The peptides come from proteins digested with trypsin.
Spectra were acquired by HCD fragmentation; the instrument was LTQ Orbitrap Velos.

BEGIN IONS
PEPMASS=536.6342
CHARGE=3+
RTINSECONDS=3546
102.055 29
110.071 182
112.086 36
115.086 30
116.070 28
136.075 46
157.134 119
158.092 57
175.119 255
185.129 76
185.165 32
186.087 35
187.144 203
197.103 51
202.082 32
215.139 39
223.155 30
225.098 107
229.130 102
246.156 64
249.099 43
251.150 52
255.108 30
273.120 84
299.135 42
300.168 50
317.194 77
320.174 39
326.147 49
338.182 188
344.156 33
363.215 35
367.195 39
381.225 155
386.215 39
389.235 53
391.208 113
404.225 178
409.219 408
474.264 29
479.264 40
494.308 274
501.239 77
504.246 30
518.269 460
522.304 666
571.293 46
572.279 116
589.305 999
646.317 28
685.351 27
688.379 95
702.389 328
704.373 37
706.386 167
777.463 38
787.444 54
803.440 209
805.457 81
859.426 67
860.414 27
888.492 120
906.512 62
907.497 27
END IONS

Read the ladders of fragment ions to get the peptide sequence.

Precursor at m/z 536.6342 and 3+, hence neutral mass 1606.881 Da.

Reading the y ions from the C-terminus, with water plus a proton (19.018) as the start:
y1 175.119: +156.101 = R
y2 246.156: +71.037 = A
y3 317.194: +71.038 = A
y4 404.225: +87.031 = S
y5 518.269: +114.044 = N
y6 589.305: +71.036 = A
y7 702.389: +113.084 = L/I
y8 803.440: +101.051 = T
From the last y ion up to MH+: 804.45 = a gap that this step does not resolve

b series, read from the N-terminus, starting from a proton (1.007):
b2 185.129: +184.122 = tentatively A + L/I, order unknown
b4 409.219: +224.090 = tentatively H + S, order unknown
b5 522.304: +113.085 = L/I
b7 706.386: +184.082 = tentatively P + S, order unknown
b8 805.457: +99.071 = V
b9 906.512: +101.055 = T

The steps fix [184.122][224.090]L[184.082]VTLANSAAR, where a mass stands for residues that they leave open. L = Leu or Ile.

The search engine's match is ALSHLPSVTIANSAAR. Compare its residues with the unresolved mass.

184.122 = AL (calculated 184.121)
224.090 = SH (calculated 224.091)
184.082 = PS (calculated 184.085)
Peptide mass: 1606.879 Da (calculated).

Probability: 99%
Ion assignments: {"y1": 175.12, "y2": 246.16, "y3": 317.19, "y4": 404.23, "y5": 518.27, "y6": 589.31, "y7": 702.39, "y8": 803.44, "b2": 185.13, "b4": 409.22, "b5": 522.30, "b7": 706.39, "b8": 805.46, "b9": 906.51, "y1-NH3": 158.09, "y2-NH3": 229.13, "y3-NH3": 300.17, "y4-H2O": 386.22, "y5-NH3": 501.24, "y6-H2O": 571.29, "y6-NH3": 572.28, "b4-H2O": 391.21, "b7-H2O": 688.38, "b8-H2O": 787.44, "b9-H2O": 888.49, "a2": 157.13, "a4": 381.23, "a5": 494.31, "a8": 777.46, "int(AN)": 186.09, "int(TI-CO)": 187.14, "int(SH-CO)": 197.10, "int(NS)": 202.08, "int(TI)": 215.14, "int(HL-CO)": 223.16, "int(SH)": 225.10, "int(HL)": 251.15, "int(ANS-H2O)": 255.11, "int(ANS)": 273.12, "int(LSH-H2O)": 320.17, "int(LSH)": 338.18, "int(ANSA)": 344.16, "Imm-H": 110.07, "Imm-R-NH3": 112.09}